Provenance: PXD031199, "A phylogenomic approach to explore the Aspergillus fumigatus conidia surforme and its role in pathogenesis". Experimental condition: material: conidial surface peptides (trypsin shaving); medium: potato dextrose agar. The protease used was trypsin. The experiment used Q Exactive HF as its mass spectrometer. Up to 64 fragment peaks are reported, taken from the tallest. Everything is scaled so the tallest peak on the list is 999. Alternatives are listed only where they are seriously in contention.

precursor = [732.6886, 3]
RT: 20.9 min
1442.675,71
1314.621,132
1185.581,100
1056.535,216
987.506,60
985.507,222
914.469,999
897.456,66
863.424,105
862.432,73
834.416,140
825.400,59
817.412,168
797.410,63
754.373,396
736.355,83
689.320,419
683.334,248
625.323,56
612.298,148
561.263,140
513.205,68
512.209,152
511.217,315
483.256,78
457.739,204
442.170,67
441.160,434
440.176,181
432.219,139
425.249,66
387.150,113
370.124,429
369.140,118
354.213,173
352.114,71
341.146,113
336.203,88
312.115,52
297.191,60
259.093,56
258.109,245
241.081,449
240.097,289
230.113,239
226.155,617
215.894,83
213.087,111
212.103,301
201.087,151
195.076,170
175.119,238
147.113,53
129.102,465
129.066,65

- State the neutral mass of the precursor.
  The expression (m/z − 1.00728) × 3 evaluates to 2195.044 Da.

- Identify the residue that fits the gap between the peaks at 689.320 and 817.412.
  The separation is 128.092, consistent with lysine (K) at residue mass 128.095.

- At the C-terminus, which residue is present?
  Arginine (R).

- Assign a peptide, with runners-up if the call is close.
  QEEAAPKQEEAAPKQEQER
How sure: firm

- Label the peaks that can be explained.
  175.119 is y1; 201.087 is int(EA); 226.155 is int(PK); 230.113 is a2; 240.097 is b2-18; 241.081 is b2-17; 258.109 is b2; 259.093 is int(EE); 297.191 is int(APK); 354.213 is int(PKQ); 369.140 is b3-18; 370.124 is b3-17; 387.150 is b3; 425.249 is int(APKQ); 432.219 is y3; 440.176 is b4-18; 441.160 is b4-17; 457.739 is y7^2; 483.256 is int(PKQE); 511.217 is b5-18; 561.263 is y4; 612.298 is int(PKQEE); 683.334 is int(PKQEEA); 689.320 is y5; 736.355 is b7-18; 754.373 is b7; 817.412 is y6; 834.416 is y14^2; 897.456 is y7-17; 914.469 is y7; 985.507 is y8; 1056.535 is y9; 1185.581 is y10; 1314.621 is y11; 1442.675 is y12

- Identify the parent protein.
  Uncharacterized protein (CNMCM8927_000433, A0AAN5YUL4, Aspergillus lentulus), residues 223 to 241 (shared; other genes: 1).

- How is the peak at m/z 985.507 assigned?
  Identity of m/z 985.507: y8 - the last 8 residues (APKQEQER), charge 1+.